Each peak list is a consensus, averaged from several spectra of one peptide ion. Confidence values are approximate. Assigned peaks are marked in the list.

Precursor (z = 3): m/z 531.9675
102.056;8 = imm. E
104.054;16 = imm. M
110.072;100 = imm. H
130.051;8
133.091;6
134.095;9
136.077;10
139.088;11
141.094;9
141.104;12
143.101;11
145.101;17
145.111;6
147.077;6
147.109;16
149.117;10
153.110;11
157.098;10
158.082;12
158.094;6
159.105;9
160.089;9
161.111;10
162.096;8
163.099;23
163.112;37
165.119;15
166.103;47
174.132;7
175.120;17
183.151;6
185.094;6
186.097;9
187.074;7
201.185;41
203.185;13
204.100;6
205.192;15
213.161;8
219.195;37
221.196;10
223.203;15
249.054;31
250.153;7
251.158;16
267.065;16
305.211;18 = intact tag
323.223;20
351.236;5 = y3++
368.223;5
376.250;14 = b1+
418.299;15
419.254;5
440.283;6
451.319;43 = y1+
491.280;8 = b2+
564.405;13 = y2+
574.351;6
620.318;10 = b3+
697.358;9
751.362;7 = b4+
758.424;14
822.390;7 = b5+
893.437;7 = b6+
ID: (itraq8)-ADEMAAHLK(itraq8) 0.99
Mods: an iTRAQ 8-plex tag on the N-terminus and an iTRAQ 8-plex tag on K9
Elemental formula: C55[13C]14H116N18[15N]2O20S
Theoretical neutral mass: 1592.8806 Da
Matched intensity: 28%
Cleavages seen: 8 of 8
Order taken from the database: none

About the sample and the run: The sample was taken from Escherichia coli. The spectra were recorded with HCD fragmentation.